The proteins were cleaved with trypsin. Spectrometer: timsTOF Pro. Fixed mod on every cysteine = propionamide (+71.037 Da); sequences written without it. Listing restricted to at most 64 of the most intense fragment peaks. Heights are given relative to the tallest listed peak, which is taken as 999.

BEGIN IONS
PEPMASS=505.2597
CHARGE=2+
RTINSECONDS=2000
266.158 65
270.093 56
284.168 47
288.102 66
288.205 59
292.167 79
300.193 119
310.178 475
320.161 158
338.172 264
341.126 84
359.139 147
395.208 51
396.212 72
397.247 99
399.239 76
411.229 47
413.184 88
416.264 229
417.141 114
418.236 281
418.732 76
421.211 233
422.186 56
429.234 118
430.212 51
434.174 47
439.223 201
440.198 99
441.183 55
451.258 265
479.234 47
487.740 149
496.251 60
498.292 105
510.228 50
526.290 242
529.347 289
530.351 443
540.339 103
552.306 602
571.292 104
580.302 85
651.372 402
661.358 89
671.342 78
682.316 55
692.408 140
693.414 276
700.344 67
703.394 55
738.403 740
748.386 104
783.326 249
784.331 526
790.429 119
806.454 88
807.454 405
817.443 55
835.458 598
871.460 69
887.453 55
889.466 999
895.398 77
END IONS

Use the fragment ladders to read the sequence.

The neutral mass calculated from the precursor m/z 505.2597 and charge 2+ is 1008.505 Da.

Starting from water plus a proton (19.018), the y series reads from the C-terminus:
y2 310.178: +291.160 = possibly K + Y (order not shown)
y3 439.223: +129.045 = E
y4 552.306: +113.083 = L/I
y5 651.372: +99.066 = V
y6 738.403: +87.031 = S
y7 835.458: +97.055 = P
Intact peptide (MH+) less the final y ion: 174.05 = C(+71.04)

b series | from N-terminus | start H+ (1.007):
b ion 359.139: +358.132 = an unassigned stretch
b ion 571.292: +212.153 = possibly L/I + V (order not shown)
b ion 700.344: +129.052 = E
The whole peptide (MH+ - H2O) lies 291.16 above the last b ion, matching possibly K + Y (order not shown)

From these steps alone: CPSVLE[gap 291.160]. I and L are not distinguished.

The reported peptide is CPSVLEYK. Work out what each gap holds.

291.160 = YK (calculated 291.158)
Whole peptide: calculated 1008.495 Da, measured 1008.505.

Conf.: almost certain
What each peak is: y2 (310.178) | y3 (439.223) | y4 (552.306) | y5 (651.372) | y6 (738.403) | y7 (835.458) | y7²⁺ (418.236) | b3 (359.139) | b5 (571.292) | b6 (700.344) | y2-H2O (292.167) | y3-H2O (421.211) | y3-NH3 (422.186) | y7-H2O (817.443) | b3-H2O (341.126) | b4-H2O (440.198) | b6-H2O (682.316) | parent-H2O²⁺ (496.251) | internal SVL (300.193) | internal PSVL (397.247) | internal SVLE (429.234) | internal PSVLE (526.290)